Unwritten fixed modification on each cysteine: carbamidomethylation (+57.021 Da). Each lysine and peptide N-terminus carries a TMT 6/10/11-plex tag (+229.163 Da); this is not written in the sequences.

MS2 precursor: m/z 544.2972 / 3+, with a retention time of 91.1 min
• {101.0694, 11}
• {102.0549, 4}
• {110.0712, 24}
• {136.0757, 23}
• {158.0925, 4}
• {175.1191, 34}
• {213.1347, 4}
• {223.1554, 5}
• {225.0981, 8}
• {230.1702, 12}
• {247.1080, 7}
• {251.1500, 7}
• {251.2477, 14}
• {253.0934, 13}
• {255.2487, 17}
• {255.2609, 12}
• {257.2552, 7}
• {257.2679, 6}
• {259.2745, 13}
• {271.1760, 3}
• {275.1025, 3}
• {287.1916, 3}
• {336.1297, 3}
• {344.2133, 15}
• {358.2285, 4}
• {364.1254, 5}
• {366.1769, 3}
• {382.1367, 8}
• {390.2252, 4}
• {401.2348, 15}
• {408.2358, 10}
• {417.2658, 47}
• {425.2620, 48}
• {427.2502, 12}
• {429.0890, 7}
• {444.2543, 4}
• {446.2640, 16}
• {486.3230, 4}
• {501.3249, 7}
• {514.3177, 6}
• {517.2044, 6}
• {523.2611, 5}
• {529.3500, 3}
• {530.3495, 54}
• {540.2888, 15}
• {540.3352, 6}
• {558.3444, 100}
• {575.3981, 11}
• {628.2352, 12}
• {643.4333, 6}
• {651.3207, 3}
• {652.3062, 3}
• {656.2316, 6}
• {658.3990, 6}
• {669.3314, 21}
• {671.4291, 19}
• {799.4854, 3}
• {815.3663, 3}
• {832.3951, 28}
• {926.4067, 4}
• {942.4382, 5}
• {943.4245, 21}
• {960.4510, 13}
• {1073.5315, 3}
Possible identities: {"GGTLIQYEDHLR": 0.99}
PTMs: only the fixed ones | Calculated mass: 1629.8678 Da | Precursor error: +1.2 ppm | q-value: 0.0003 | Neutral mass: 1629.870 Da | Residues whose order the peaks leave open: T3-L4, H10-L11
What each peak is: [(101.07, "Imm-Q"), (102.05, "Imm-E"), (110.07, "Imm-H"), (136.08, "Imm-Y"), (158.09, "y1-NH3"), (175.12, "y1"), (213.13, "y3^2+"), (223.16, "int. HL-CO"), (225.10, "int. DH-CO"), (230.17, "whole tag"), (251.15, "int. HL"), (253.09, "int. DH"), (271.18, "y2-NH3"), (287.19, "b1"), (344.21, "b2"), (364.13, "int. EDH-H2O"), (366.18, "int. DHL"), (382.14, "int. EDH"), (408.24, "y3-NH3"), (417.27, "a3"), (425.26, "y3"), (427.25, "b3-H2O"), (523.26, "y4-NH3"), (530.35, "a4"), (540.29, "y4"), (540.34, "b4-H2O"), (558.34, "b4"), (643.43, "a5"), (651.32, "y5-H2O"), (652.31, "y5-NH3"), (669.33, "y5"), (671.43, "b5"), (799.49, "b6"), (815.37, "y6-NH3"), (832.40, "y6"), (942.44, "y7-H2O"), (943.42, "y7-NH3"), (960.45, "y7"), (1073.53, "y8")]

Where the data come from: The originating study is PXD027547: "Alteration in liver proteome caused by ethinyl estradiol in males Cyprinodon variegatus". Sample source (organism): Cyprinodon variegatus. Experimental condition: run type: fraction series; material: liver; sex: male; TMT mix: 5 ethinyl estradiol 100 ng/L pools and 5 solvent control (DMSO) pools; time: 7 days exposure. Digest: trypsin. Instrument | LTQ Orbitrap Elite.